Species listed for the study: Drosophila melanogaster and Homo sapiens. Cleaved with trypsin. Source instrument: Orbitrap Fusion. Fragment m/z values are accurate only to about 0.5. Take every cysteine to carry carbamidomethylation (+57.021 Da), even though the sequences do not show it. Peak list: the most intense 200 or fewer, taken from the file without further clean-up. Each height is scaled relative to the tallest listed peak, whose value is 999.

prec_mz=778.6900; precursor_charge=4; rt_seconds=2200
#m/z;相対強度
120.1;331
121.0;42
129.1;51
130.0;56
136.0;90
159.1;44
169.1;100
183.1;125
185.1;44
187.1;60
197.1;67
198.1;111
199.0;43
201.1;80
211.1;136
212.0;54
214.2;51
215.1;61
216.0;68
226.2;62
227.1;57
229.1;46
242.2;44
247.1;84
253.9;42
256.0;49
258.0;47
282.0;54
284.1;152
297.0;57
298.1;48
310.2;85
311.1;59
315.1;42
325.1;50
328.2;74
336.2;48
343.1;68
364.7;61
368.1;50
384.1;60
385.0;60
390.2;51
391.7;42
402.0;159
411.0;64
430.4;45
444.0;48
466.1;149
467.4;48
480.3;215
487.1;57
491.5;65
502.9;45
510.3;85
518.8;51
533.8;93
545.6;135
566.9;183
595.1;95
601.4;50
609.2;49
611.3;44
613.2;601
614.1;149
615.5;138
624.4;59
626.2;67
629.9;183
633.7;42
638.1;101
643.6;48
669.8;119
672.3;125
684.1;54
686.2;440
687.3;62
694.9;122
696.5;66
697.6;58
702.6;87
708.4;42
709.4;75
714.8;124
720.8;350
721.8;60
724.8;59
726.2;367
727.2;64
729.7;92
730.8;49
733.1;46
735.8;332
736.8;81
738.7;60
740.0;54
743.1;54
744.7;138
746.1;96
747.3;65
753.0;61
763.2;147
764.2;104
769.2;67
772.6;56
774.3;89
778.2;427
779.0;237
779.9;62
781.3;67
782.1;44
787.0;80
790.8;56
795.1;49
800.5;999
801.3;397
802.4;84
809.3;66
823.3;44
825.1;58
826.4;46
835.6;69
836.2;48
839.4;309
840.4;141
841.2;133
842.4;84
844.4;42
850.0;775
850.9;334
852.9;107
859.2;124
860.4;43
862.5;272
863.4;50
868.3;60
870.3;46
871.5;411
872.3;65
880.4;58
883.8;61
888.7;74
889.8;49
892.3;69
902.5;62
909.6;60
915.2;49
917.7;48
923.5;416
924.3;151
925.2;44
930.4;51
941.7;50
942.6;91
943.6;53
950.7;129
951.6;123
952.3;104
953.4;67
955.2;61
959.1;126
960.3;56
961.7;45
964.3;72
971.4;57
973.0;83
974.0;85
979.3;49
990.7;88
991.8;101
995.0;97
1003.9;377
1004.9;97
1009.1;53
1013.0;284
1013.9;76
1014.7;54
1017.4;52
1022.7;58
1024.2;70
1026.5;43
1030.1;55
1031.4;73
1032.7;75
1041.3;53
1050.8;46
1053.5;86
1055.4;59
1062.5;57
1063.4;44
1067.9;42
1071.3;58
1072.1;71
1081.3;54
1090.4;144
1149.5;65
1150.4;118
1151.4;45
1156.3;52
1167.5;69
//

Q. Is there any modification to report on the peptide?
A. Negative.

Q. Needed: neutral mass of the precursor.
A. Mass (neutral) 3110.731 Da, computed as (m/z − 1.00728) × 4.

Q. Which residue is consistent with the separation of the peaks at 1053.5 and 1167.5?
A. The residue matching the gap of 114.0 is asparagine (N), residue mass 114.0.

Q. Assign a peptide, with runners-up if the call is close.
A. SSVRPVHPVMPALVEVFVNTLIIPNPTGK
Posterior probability: 0.99

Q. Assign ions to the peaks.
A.
120.1: Imm-F
402.0: y4+
480.3: b9++
545.6: b10++
595.1: y6-H2O+
613.2: y6+
614.1: y6+ isotope
626.2: b6+
629.9: b12++
686.2: b13++
720.8: b20+++
726.2: y7+
727.2: y7+ isotope
735.8: b14++
763.2: b7+
774.3: p-H2O++++
800.5: b15++
839.4: y8+
840.4: y8+ isotope
850.0: b16++
923.5: b17++
973.0: b18++
1053.5: y10+
1090.4: b10+
1167.5: y11+

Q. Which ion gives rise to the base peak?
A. Identity of m/z 800.5: b15++ - the first 15 residues (SSVRPVHPVMPALVE), charge 2+.

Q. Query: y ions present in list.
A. y4, y6, y7, y8, y10 and y11.

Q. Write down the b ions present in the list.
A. b6, b7, b9, b10, b12, b13, b14, b15, b16, b17, b18 and b20.